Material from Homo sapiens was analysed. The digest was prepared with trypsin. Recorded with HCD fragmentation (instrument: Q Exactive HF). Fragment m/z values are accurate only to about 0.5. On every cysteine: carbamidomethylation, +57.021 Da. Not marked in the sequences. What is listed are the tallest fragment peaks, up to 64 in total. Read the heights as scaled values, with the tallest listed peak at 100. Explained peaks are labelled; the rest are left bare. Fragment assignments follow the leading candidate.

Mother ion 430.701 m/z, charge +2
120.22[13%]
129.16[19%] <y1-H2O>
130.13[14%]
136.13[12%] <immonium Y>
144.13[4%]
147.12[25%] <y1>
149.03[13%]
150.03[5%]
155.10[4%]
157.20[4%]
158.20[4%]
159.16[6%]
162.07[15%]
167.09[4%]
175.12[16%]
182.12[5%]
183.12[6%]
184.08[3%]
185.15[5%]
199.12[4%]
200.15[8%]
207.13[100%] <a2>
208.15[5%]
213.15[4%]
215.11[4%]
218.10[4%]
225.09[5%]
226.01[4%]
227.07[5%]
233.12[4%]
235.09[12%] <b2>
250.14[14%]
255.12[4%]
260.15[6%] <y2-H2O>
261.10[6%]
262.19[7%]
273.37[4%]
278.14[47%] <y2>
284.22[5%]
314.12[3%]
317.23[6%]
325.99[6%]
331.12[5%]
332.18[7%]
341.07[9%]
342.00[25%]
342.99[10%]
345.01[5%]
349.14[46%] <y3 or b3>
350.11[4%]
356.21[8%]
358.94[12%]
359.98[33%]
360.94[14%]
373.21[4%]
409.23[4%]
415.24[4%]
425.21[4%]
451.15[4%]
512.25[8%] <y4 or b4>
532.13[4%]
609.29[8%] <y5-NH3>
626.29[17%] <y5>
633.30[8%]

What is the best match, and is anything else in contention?
#1 SFNYAMK	95%

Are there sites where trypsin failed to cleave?
No, none.

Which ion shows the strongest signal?
The ion a2 gives the peak at m/z 207.13; it corresponds to the first 2 residues (SF), charge 1+, minus CO.

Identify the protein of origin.
NAD(P)H dehydrogenase [quinone] 1 (NQO1, P15559), residues 17 to 23.